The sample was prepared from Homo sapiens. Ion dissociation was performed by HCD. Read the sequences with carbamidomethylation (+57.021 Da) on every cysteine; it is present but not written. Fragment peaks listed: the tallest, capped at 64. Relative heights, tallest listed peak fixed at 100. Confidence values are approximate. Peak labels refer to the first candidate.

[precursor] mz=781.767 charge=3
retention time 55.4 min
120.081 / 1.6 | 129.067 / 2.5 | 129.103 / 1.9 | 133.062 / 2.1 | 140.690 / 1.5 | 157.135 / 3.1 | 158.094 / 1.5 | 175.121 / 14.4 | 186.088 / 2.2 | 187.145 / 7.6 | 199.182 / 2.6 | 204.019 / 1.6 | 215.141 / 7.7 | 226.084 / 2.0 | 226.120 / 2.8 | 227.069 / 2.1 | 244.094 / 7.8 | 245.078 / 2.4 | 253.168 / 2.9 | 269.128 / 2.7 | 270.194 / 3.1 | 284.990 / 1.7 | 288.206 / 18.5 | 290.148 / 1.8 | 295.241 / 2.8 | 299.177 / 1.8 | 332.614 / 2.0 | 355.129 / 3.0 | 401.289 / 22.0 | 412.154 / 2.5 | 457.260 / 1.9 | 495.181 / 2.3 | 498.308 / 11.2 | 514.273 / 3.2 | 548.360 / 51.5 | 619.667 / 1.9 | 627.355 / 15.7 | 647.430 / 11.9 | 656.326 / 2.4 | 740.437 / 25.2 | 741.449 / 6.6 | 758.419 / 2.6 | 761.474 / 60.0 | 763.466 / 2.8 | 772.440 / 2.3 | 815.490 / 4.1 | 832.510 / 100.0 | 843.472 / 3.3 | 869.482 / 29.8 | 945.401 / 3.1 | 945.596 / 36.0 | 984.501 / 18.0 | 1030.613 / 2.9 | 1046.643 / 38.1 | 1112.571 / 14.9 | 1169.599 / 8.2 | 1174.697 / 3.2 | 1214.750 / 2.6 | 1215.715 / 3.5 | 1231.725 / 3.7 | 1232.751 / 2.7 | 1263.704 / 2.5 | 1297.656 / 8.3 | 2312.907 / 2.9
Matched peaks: Imm-F 120.081, y1-NH3 158.094, y1 175.121, int. QG 186.088, int. TL-CO 187.145, int. TL 215.141, int. ED-H2O 227.069, int. DQ 244.094, int. ED 245.078, b2-NH3 253.168, b2 270.194, y2 288.206, y3 401.289, b4 498.308, y4 548.360, b5 627.355, y5 647.430, b6 740.437, y6 761.474, y7-NH3 815.490, y7 832.510, b7 869.482, y8 945.596, b8 984.501, y9 1046.643, b9 1112.571, b10 1169.599, y10 1174.697, y11 1231.725, b11 1297.656
Top candidate: LRVEELEDQGQTLANVFILR
Confidence in the match: near certain
Not ruled out: none in contention
Modifications: none
Chemical formula: C103H171N29O33
Explained intensity: 86%
Backbone bonds with an ion: 17 of 19
Protein: Ephexin-1 (NGEF, Q8N5V2)
Position in protein: 548-567
Protein's organism: Homo sapiens